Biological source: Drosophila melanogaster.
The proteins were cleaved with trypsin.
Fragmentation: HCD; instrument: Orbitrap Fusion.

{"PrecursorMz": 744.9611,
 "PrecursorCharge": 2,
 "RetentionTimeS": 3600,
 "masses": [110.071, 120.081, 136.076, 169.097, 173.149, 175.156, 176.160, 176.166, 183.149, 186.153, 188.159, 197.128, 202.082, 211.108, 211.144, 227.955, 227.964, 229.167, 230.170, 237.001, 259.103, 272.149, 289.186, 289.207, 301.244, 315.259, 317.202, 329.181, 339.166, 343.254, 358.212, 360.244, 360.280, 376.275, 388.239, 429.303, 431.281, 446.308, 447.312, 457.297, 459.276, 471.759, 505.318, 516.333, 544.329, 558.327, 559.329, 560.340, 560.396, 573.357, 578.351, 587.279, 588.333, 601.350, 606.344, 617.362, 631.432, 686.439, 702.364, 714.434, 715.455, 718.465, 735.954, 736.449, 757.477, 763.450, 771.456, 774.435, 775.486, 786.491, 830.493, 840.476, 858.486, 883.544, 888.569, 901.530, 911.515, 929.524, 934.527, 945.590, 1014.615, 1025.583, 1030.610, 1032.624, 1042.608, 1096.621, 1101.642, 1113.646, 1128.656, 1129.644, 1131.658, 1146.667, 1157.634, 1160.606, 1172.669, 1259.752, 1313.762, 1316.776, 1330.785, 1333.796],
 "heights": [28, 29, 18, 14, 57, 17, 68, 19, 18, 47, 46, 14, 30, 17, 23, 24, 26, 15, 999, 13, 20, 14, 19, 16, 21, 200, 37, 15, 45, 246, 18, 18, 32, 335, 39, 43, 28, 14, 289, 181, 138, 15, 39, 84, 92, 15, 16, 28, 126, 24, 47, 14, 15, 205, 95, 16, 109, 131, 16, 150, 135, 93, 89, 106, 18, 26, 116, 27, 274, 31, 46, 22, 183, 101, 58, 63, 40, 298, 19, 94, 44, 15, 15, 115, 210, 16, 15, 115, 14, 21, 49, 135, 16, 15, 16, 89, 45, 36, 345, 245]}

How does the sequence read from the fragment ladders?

Precursor (2+) at m/z 744.9611: neutral mass 1487.908 Da.

y series | from C-terminus | start H2O + H+ (19.018):
y1 376.275: +357.257 = K(+229.16)
y2 447.312: +71.037 = A
y3 560.396: +113.084 = L/I
y4 631.432: +71.036 = A
y5 718.465: +87.033 = S
y6 775.486: +57.021 = G
y7 888.569: +113.083 = L/I
y8 945.590: +57.021 = G
y9 1032.624: +87.034 = S
y10 1146.667: +114.043 = N
Final y -> MH+: 342.25 = L/I with the terminal +229.16

The b-ion series, read from the N-terminus, with a start of 1.007 (one proton):
b1 343.254: +342.247 = L/I with the terminal +229.16
b2 457.297: +114.043 = N
b3 544.329: +87.032 = S
b4 601.350: +57.021 = G
b5 714.434: +113.084 = L/I
b6 771.456: +57.022 = G
b7 858.486: +87.030 = S
b8 929.524: +71.038 = A
b9 1042.608: +113.084 = L/I
b10 1113.646: +71.038 = A
From the last b ion to the whole peptide (MH+, less water): 357.26 = K(+229.16)

Calculated mass 1487.908 Da; matched peptide [+229.1629]-LNSGIGSAIAK[+229.1629]. Caveat: nothing in these steps tells L from I.

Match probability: 99%
Peak annotations: intact tag (230.170) | y1 (376.275) | b8 (929.524) | y2 (447.312) | y6 (775.486) | b1 (343.254) | b9 (1042.608) | b4 (601.350) | a1 (315.259) | b7 (858.486) | b2 (457.297) | b5 (714.434) | y10 (1146.667) | a5 (686.439) | y3 (560.396) | b6 (771.456) | b10 (1113.646) | y9 (1032.624) | y4 (631.432) | parent-NH3(2+) (736.449) | y8 (945.590) | y5 (718.465) | b3 (544.329) | parent-H2O(2+) (735.954) | a3 (516.333) | a8 (901.530) | y7 (888.569) | a7 (830.493) | y9-H2O (1014.615) | a2 (429.303) | b8-H2O (911.515) | int NS (202.082) | a4 (573.357) | b7-H2O (840.476) | y10-NH3 (1129.644) | int NSG (259.103) | y6-H2O (757.477) | b10-NH3 (1096.621) | int IGSA (329.181) | b9-NH3 (1025.583) | y10-H2O (1128.656)